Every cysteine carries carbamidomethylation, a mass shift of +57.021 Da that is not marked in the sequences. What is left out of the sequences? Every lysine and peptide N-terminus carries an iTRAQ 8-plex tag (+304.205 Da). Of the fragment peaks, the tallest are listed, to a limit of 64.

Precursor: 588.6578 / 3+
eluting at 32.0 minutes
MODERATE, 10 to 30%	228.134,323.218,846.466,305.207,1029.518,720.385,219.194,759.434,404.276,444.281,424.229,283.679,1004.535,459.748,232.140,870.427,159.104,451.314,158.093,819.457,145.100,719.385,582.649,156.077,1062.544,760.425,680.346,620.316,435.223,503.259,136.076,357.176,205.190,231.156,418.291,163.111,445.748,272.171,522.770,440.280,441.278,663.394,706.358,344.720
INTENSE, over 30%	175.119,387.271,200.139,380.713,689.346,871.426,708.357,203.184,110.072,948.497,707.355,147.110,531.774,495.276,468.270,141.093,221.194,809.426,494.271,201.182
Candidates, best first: {"RPSDSASGISDVLR": "99%"}
Monoisotopic mass: 1762.9480 Da
Share of listed intensity explained: 34%
Bond coverage: 8 of 13
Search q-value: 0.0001
Stretches of unproven order: P2-D4, I9-D11, V12-L13
Marked peaks:
- y1-NH3, 158.093
- y1, 175.119
- b1^2+, 231.156
- b4^2+, 380.713
- y3, 387.271
- b5^2+, 424.229
- y13^3+, 435.223
- b6^2+, 459.748
- b7^2+, 503.259
- b8-H2O^2+, 522.770
- b8^2+, 531.774
- p-H2O^3+, 582.649
- b11-H2O^2+, 680.346
- b11^2+, 689.346
- y7, 759.434
- b4, 760.425
- y8, 846.466
- y10, 1004.535
- b8, 1062.544

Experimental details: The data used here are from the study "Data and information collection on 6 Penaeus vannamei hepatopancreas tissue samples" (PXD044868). The sample material stems from Penaeus vannamei. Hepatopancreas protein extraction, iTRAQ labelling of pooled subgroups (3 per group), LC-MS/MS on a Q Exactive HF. Conditions of this sample: material: hepatopancreas; treatment: white spot syndrome virus infection; time: 12 h post infection. For digestion, trypsin was used. Instrument | Q Exactive HF.